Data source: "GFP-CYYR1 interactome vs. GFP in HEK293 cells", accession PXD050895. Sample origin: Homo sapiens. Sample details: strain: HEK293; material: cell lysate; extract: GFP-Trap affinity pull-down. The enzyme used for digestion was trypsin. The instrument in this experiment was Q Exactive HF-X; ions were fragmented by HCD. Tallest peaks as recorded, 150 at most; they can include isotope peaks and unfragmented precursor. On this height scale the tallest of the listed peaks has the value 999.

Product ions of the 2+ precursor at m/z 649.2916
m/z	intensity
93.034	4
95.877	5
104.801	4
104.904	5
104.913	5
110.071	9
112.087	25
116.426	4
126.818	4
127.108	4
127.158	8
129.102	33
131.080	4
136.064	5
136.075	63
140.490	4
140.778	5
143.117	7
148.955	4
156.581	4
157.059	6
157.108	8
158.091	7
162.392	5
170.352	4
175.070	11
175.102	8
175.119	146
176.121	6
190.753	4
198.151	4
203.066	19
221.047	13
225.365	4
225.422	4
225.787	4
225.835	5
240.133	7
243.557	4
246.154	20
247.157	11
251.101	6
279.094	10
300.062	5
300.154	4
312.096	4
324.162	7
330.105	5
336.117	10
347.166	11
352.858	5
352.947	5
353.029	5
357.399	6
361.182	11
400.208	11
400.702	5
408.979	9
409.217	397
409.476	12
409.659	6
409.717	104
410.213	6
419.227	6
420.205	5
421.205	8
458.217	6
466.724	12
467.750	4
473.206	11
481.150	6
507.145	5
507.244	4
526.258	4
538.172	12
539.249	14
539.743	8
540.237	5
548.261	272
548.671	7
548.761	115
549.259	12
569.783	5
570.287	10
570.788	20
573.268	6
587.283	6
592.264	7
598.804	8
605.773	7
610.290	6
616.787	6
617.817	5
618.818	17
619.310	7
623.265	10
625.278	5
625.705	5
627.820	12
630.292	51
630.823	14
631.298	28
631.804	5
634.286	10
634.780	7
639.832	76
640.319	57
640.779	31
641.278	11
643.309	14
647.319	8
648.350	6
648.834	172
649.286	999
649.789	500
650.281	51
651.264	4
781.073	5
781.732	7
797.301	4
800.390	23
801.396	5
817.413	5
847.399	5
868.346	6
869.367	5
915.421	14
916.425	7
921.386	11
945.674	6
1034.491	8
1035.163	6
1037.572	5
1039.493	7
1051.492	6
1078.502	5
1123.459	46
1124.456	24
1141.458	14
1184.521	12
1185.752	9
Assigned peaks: imm R-NH3 (112.09) | imm Y (136.08) | y1-H2O+ (157.11) | y1-NH3+ (158.09) | a2+ (175.07) | y1+ (175.12) | y1+ 13C (176.12) | b2+ (203.07) | internal DY-CO (251.10) | internal DY (279.09) | y6++ (324.16) | internal YDG (336.12) | y3+ (347.17) | y8-H2O++ (400.21) | y8-NH3++ (400.70) | y8++ (409.22) | y8++ 13C (409.72) | y9-NH3++ (458.22) | y9++ (466.72) | b4+ (481.15) | b5+ (538.17) | y10-H2O++ (539.25) | y10-NH3++ (539.74) | y10++ (548.26) | y10++ 13C (548.76) | y10++ 13C2 (549.26) | y5-NH3+ (573.27) | y11++ (605.77) | a6+ (623.27) | y6-NH3+ (630.29) | y6-NH3+ 13C (631.30) | prec-NH3++ (640.78) | prec-NH3++ 13C (641.28) | y6+ (647.32) | prec++ (649.29) | prec++ 13C (649.79) | b6+ (651.26) | y8-NH3+ (800.39) | y8-NH3+ 13C (801.40) | y8+ (817.41) | y9-NH3+ (915.42) | y9-NH3+ 13C (916.43) | y10-NH3+ (1078.50) | b11+ (1123.46) | b11+ 13C (1124.46)
Assignment: SDYDGIGSRGDR (0.99)
Molecular formula: C51H80N18O22; Calculated monoisotopic mass: 1296.5695 Da; Intensity explained: 75%; Bonds covered: 8 of 11; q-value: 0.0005; Organism: Homo sapiens